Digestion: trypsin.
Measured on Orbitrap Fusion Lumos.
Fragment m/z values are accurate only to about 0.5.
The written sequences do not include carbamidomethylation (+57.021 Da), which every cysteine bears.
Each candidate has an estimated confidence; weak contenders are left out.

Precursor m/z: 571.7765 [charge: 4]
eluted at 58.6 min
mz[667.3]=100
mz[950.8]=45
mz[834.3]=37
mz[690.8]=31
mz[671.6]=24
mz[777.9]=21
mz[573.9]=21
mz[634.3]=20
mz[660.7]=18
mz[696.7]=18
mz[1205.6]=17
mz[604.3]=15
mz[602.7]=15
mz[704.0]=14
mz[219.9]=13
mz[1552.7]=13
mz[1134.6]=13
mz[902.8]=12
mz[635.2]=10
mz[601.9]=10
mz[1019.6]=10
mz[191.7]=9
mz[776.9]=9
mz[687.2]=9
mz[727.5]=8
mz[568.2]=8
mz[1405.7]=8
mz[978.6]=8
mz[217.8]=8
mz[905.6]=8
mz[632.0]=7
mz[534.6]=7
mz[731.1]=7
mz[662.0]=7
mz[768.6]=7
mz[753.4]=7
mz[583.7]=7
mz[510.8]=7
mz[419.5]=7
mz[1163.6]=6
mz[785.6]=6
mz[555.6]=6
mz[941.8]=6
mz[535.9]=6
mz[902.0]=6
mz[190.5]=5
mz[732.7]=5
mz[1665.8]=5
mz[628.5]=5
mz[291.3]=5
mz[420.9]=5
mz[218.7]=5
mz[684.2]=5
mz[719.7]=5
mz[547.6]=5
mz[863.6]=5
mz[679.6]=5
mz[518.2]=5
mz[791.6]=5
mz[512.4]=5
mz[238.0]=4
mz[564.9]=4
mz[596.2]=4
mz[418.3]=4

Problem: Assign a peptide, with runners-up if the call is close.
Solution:
  SEAPPHIFSIADNAYHDMLR [99%]

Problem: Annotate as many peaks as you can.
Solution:
568.2,y9^2+
601.9,y15^3+
634.3,y16^3+
671.6,y5
690.8,b13^2+
732.7,b7
776.9,y13^2+
834.3,y6
902.0,y15^2+
905.6,y7
950.8,y16^2+
1019.6,y8
1134.6,y9
1205.6,y10
1405.7,y12
1552.7,y13
1665.8,y14

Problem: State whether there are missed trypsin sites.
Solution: None present.

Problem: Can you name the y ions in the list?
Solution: y5, y6, y7, y8, y9, y10, y12, y13, y14, y15 and y16.

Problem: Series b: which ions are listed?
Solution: b7 and b13.